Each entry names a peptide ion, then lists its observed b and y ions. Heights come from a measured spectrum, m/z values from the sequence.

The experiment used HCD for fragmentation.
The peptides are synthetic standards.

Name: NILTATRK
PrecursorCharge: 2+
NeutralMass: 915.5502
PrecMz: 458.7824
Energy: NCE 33
mzs: [147.113,228.134,288.677,341.218,345.219,404.262,475.299,576.346,689.430]
intensities: [11,25,2,5,13,4,14,54,100]
label: ["y1","b2","y5++","b3","y6++","y3","y4","y5","y6"]

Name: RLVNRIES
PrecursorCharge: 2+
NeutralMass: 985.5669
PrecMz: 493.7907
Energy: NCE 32
mzs: [106.050,235.092,270.192,320.206,369.261,376.748,441.269,483.304,618.321,717.389,830.473]
intensities: [11,5,4,46,26,9,100,16,11,38,46]
label: ["y1","y2","b2","b5++","b3","b6++","b7++","b4","y5","y6","y7"]

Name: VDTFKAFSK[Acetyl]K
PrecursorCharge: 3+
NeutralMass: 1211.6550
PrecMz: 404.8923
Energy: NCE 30
mzs: [147.113,215.103,317.218,375.729,404.250,405.213,449.263,499.787,551.319,557.301,622.356,750.451,897.519]
intensities: [27,19,20,28,81,5,29,36,37,90,100,56,16]
label: ["y1","b2","y2","y6++","y3","b7++","y7++","y8++","y4","y9++","y5","y6","y7"]

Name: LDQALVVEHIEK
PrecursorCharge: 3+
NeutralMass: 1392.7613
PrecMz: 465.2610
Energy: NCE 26
mzs: [147.113,229.118,263.653,276.155,357.177,377.708,389.239,427.243,428.214,483.785,519.303,526.298,541.298,583.332,624.335,640.366,640.846,655.341,754.409,853.478,966.562,1005.536,1037.599]
intensities: [15,61,3,14,12,18,7,27,19,30,45,25,8,37,2,5,71,49,100,80,32,2,19]
label: ["y1","b2","y4++","y2","b3","y6++","y3","y7++","b4","y8++","y9++","y4","b5","y10++","b11++","b6","y11++","y5","y6","y7","y8","b9","y9"]

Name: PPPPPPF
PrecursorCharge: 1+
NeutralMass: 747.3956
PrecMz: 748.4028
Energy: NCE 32
mzs: [195.113,263.139,292.166,360.192,457.245,554.297,651.350]
intensities: [23,33,6,96,88,100,22]
label: ["b2","y2","b3","y3","y4","y5","y6"]